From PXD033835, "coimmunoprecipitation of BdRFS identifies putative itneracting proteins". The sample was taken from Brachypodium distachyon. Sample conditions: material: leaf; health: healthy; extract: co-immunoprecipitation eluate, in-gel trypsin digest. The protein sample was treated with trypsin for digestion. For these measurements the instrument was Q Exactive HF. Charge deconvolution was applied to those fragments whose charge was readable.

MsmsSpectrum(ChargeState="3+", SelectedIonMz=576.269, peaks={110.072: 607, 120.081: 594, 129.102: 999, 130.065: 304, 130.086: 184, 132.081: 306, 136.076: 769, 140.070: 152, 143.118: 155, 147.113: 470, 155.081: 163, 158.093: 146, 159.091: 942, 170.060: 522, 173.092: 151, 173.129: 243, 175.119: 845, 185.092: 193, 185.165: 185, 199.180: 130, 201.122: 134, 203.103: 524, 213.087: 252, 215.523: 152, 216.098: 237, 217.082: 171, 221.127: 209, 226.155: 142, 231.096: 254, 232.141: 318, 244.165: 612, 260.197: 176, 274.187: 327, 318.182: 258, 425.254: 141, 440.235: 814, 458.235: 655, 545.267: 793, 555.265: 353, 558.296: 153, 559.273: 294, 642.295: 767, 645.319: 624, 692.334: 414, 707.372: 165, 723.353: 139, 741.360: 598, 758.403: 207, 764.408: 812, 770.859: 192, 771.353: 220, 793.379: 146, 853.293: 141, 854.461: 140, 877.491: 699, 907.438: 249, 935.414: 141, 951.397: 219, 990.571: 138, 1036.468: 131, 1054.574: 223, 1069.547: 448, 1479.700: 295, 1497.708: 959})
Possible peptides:
1) WSC[Carbamidomethyl]SHPDVISEANPK, very strong
PTMs: carbamidomethylation on C3 | Formula: C74H111N21O25S | Bonds covered: 6 of 14 | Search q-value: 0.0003 | Species: Brachypodium distachyon | Observed mass: 1725.785 Da | Stretches of unproven order: S2-H5, P6-V8, S10-N13
Fragment annotation: imm(H) (110.072) | y1-H2O+ (129.102) | y1-NH3+ (130.086) | y1+ (147.113) | imm(W) (159.091) | y2-H2O+ (226.155) | y2+ (244.165) | y6+ (645.319) | y7+ (758.403) | y14++ (770.859) | y10+ (1069.547)